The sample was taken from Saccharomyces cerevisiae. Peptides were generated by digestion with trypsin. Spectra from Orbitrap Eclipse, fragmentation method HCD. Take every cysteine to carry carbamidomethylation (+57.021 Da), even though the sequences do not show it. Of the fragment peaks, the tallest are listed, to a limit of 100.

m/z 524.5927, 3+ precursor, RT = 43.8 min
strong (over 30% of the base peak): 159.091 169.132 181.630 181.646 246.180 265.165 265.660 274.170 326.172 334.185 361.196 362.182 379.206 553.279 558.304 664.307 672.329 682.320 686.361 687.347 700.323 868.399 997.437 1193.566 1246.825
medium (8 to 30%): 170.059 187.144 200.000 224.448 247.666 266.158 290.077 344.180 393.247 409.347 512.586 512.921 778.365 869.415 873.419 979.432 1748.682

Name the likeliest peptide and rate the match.
QLHPVEWECFVK [0.99]

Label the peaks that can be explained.
159.091 [imm W]; 246.180 [y2]; 290.077 [EC internal]; 326.172 [PVE internal]; 334.185 [HPV internal]; 344.180 [b6-NH3^2+]; 361.196 [b3-H2O]; 362.182 [b3-NH3]; 379.206 [b3]; 393.247 [y3]; 553.279 [y4]; 558.304 [b5-NH3]; 664.307 [y5-H2O]; 682.320 [y5]; 686.361 [b6-H2O]; 687.347 [b6-NH3]; 868.399 [y6]; 873.419 [b7-NH3]; 979.432 [y7-H2O]; 997.437 [y7]; 1193.566 [y9]

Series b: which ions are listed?
b3.

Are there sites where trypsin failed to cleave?
No, none.

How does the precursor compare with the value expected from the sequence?
Using the theoretical m/z of 524.5940, one obtains an error of -2.5 ppm.

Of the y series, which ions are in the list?
y2, y3, y4, y5, y6, y7 and y9.